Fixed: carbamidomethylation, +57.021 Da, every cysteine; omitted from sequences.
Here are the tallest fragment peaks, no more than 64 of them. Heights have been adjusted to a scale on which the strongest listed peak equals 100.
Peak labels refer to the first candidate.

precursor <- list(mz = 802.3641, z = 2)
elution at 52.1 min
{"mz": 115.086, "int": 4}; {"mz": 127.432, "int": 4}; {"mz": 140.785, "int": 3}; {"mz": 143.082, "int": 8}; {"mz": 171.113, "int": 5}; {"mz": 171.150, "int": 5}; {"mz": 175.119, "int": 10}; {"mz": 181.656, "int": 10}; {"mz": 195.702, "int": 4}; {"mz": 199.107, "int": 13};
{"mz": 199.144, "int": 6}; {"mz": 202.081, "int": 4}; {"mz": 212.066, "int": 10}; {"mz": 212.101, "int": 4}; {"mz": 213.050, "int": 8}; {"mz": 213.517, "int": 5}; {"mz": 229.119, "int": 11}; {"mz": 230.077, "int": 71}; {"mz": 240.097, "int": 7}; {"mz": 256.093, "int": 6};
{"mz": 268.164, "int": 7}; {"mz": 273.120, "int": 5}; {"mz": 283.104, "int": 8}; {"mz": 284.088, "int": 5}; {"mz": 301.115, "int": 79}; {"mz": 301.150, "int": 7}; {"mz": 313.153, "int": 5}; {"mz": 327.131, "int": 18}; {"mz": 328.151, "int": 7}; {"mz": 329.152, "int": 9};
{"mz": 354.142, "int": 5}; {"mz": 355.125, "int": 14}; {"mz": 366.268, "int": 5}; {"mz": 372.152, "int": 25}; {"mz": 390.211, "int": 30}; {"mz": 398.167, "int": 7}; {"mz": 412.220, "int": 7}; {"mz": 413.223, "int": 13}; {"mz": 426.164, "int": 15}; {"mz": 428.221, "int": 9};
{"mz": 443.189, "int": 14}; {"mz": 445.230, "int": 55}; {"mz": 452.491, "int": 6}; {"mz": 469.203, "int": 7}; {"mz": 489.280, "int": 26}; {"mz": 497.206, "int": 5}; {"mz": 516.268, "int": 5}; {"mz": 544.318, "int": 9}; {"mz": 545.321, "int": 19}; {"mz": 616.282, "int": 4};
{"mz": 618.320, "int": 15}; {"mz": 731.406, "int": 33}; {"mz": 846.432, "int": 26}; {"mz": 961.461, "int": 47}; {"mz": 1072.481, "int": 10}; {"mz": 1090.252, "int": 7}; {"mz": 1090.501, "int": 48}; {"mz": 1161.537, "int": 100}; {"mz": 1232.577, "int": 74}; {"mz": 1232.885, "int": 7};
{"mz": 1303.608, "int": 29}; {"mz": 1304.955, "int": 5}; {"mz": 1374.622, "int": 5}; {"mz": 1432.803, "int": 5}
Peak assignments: 175.12 is y1 +R, 390.21 is y3 +SQ, 489.28 is y4 +V, 618.32 is y5 +E, 731.41 is y6 +L, 846.43 is y7 +D, 961.46 is y8 +D, 1090.50 is y9 +E, 1161.54 is y10 +A, 1232.58 is y11 +A, 1303.61 is y12 +A, 230.08 is b2 +DN, 301.12 is b3 +A, 372.15 is b4 +A, 443.19 is b5 +A, 212.07 is b2-H2O, 213.05 is b2-NH3, 283.10 is b3-H2O, 284.09 is b3-NH3, 354.14 is b4-H2O, 355.13 is b4-NH3, 426.16 is b5-NH3, 202.08 is a2, 273.12 is a3, 115.09 is int AA-CO, 143.08 is int AA, 229.12 is int DL
Possible sequences: {"DNAAAAEDDLEVSQR": "almost certain, 99%"}
PTMs: none
Precursor mass error: +0.9 ppm
Backbone bonds with an ion: 12 of 14
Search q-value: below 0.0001
From protein: Peptidoglycan endopeptidase RipA (ripA, O53168)
Position in protein: 86-100
Protein's organism: Mycobacterium tuberculosis

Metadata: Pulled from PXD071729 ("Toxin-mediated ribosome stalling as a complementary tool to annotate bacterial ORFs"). The sample was sourced from Mycobacterium tuberculosis H37Rv. Cleaved with trypsin. The measurements were made on Orbitrap Eclipse.